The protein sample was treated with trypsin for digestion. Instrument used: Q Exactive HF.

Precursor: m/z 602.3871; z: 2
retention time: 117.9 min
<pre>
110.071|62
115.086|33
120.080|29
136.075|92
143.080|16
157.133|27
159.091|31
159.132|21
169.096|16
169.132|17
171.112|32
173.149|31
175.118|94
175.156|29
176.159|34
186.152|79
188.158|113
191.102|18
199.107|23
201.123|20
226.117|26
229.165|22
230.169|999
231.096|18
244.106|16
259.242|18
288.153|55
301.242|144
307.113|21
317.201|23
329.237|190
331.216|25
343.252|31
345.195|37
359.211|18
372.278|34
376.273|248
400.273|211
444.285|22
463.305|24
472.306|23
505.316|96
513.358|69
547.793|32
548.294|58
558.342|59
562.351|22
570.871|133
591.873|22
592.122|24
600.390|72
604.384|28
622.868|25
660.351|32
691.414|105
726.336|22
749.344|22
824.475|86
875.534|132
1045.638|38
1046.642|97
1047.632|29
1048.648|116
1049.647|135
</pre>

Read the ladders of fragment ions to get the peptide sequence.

The precursor has m/z 602.3871 and charge 2+, which gives a neutral mass of 1202.760 Da.

y ladder as read from the C-terminus, with water plus a proton (19.018) as the base:
y1 376.273: +357.255 = K(+229.16)
y2 505.316: +129.043 = E
y3 604.384: +99.068 = V
y4 691.414: +87.030 = S
y6 875.534: +184.120 = perhaps A + L/I (order unknown)
What remains between the final y ion and the whole peptide (MH+)? 328.23 = V with the terminal +229.16

b series | from N-terminus | start H+ (1.007):
b1 329.237: +328.230 = V with the terminal +229.16
b2 400.273: +71.036 = A
b3 513.358: +113.085 = L/I
b4 600.390: +87.032 = S
Subtract the last b ion from the whole peptide (MH+, less water): 585.37 = residues not identified by this step

With a calculated mass of 1202.764 Da, (tmt)-VAISVEK(tmt) is the matched peptide. These steps cannot tell L from I.

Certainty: 0.98
Peaks accounted for: intact tag (230.17) | y1 (376.27) | b2 (400.27) | b1 (329.24) | a1 (301.24) | y6 (875.53) | y4 (691.41) | y2 (505.32) | b4 (600.39) | b3 (513.36) | a2 (372.28) | y3 (604.38)